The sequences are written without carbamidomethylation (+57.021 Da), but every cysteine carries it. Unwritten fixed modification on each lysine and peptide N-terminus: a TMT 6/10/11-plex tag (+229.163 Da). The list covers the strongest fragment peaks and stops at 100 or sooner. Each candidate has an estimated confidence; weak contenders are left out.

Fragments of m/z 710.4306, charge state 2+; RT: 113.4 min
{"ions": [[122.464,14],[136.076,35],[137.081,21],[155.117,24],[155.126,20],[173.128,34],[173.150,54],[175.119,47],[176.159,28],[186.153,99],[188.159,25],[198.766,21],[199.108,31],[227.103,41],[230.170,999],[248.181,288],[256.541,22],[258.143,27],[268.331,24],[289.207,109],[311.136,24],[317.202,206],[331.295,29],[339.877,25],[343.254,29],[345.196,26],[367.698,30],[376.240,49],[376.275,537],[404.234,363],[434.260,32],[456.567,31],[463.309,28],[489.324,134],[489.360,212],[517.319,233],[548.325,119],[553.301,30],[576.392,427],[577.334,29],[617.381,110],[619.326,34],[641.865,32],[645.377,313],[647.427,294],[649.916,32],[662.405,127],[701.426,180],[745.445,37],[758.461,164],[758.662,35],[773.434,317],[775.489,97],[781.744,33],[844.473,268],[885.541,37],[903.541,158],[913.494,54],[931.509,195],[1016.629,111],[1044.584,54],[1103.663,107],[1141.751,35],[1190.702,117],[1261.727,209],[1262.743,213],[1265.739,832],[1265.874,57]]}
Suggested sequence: SSLQQASLK
Confidence: very high, 99%
Modified residues: only the fixed ones; Matched intensity: 65%; Backbone bonds with an ion: 8 of 8; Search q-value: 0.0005; Source protein: Stress-70 protein, mitochondrial (HSPA9, P38646); Protein positions: 638-646; Neutral mass: 1418.847 Da; Peptide ends: one end was not made by the enzyme
Marked peaks: 230.17: intact tag; 376.28: y1; 576.39: y3; 404.23: b2; 773.43: b5; 645.38: b4; 647.43: y4; 844.47: b6; 517.32: b3; 489.36: y2; 317.20: b1; 931.51: b7; 701.43: p-18^2; 758.46: y5-17; 903.54: y6; 489.32: a3; 1016.63: y7; 617.38: a4; 289.21: a1; 1103.66: y8; 775.49: y5; 1044.58: b8; 913.49: b7-18; 376.24: a2; 745.45: a5; 885.54: y6-18

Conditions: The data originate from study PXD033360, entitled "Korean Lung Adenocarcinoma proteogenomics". Source species: Homo sapiens. The sample: material: lung tissue; clinical group: never-smoker lung adenocarcinoma without EGFR or ALK alteration; extract: tryptic peptides, high-pH reversed-phase fraction, global proteome; fraction: 9. The digesting enzyme was trypsin. MS instrument: Q Exactive | fragmentation: HCD.